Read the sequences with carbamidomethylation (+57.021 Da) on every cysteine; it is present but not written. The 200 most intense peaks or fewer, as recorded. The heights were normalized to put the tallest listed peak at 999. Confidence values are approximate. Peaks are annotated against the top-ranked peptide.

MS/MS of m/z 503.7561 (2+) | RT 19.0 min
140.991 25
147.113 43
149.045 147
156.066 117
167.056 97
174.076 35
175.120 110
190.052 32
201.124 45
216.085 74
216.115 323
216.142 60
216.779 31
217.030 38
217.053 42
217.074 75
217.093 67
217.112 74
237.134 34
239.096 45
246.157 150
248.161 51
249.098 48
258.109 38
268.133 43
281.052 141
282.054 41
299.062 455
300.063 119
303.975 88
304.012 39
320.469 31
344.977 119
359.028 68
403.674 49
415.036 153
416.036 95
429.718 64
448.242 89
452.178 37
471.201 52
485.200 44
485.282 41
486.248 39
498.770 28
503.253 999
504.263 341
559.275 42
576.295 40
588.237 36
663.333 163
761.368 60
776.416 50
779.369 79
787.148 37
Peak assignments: y1 +K 147.11; y2 +T 248.16; y4 +AE 448.24; y5 +Q 576.30; y6 +S 663.33; y7 +L 776.42; b5 559.28
Putative peptide: ETLSQAETK [90%]
Bonds covered: 6 of 8; Order taken from the database: E1-T2, A6-E7

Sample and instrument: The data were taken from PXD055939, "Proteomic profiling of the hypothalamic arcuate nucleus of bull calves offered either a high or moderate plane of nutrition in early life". Sampled organism(s): Bos taurus. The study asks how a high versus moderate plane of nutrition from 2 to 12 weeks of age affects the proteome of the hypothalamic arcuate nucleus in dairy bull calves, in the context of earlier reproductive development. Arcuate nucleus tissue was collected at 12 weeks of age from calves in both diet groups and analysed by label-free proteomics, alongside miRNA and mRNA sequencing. Sample details: material: hypothalamic arcuate nucleus. Digestion of the proteins employed trypsin. Acquired on Q Exactive HF with HCD.